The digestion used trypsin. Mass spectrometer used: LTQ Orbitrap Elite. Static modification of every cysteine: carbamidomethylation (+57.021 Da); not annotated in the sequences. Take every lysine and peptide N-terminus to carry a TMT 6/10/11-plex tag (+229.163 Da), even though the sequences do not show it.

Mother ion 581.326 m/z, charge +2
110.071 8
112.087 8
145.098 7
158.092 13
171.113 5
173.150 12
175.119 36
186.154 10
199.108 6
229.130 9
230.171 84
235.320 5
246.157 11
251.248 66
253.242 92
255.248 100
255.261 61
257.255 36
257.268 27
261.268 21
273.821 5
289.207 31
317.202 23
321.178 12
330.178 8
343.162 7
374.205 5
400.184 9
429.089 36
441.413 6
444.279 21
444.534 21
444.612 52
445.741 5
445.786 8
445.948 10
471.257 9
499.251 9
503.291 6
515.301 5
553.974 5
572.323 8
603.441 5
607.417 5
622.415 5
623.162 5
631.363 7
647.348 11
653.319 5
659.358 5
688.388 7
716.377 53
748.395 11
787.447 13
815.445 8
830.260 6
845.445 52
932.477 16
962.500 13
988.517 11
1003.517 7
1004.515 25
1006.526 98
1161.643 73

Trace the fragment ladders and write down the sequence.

Neutral mass 1160.637 Da (precursor m/z 581.326, 2+).

y ladder (C-terminus first), start = water + proton (19.018):
y1 175.119: +156.101 = R
y2 246.157: +71.038 = A
y ion 503.291: +257.134 = a gap, perhaps A + W, or R + T
y ion 647.348: +144.057 = a gap, perhaps G + S
y ion 748.395: +101.047 = T
y ion 845.445: +97.050 = P
Going from the last y ion to the whole peptide (MH+): 316.20 = S with the terminal +229.16

b series, N-terminal end first, starting from the mass of a proton (1.007):
b1 317.202: +316.195 = S with the terminal +229.16
b3 515.301: +198.099 = a gap, perhaps P + T
b4 572.323: +57.022 = G
b5 659.358: +87.035 = S
b6 716.377: +57.019 = G
b7 815.445: +99.068 = V
Subtract the last b ion from the whole peptide (MH+, less water): 328.19 = a stretch that the mass alone does not identify

Given the precursor mass, the b ion at 815.445 and the y ion at 246.157 break bonds that are 101.05 apart: T

This spectrum was matched to SPTGSGVTAR, which has a computed mass of 1160.635 Da.

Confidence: 0.99
Fragment assignments: 175.119 [y1], 246.157 [y2], 503.291 [y5], 647.348 [y7], 748.395 [y8], 845.445 [y9], 317.202 [b1], 515.301 [b3], 572.323 [b4], 659.358 [b5], 716.377 [b6], 815.445 [b7], 158.092 [y1-NH3], 229.130 [y2-NH3], 330.178 [y3-NH3], 289.207 [a1], 631.363 [a5], 787.447 [a7], 1161.643 [precursor], 343.162 [int(PTGS)], 400.184 [int(PTGSG)], 499.251 [int(PTGSGV)], 112.087 [imm. R-NH3], 230.171 [intact tag]